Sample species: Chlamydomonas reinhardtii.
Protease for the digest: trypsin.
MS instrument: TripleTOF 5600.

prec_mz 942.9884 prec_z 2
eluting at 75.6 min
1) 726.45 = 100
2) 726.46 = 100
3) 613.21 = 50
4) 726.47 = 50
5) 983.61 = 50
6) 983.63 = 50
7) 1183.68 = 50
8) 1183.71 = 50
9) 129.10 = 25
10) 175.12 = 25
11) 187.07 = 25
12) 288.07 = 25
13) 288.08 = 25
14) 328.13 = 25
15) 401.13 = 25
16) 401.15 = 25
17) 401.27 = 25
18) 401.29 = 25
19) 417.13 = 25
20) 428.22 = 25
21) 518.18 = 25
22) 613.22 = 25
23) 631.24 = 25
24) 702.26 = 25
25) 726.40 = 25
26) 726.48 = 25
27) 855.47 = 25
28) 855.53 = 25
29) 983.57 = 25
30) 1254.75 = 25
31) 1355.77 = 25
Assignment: [+42.0106]-ADDGETATVKEPLDLIR, 0.99
Calculated mass: 1883.9476 Da | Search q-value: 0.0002 | Protein: Sm domain-containing protein (CHLRE_16g662300v5, A8J8R7) | Species: Chlamydomonas reinhardtii | Order not fixed by the main ion series: A1-G4, T8-V9, K10-E11, P12-D14
Fragment matches:
y1+ 175.12
b4+ 401.13
y3+ 401.29
b6-H2O+ 613.21
b7+ 702.26
y6+ 726.45
y8+ 983.61
y10+ 1183.71
y11+ 1254.75
y12+ 1355.77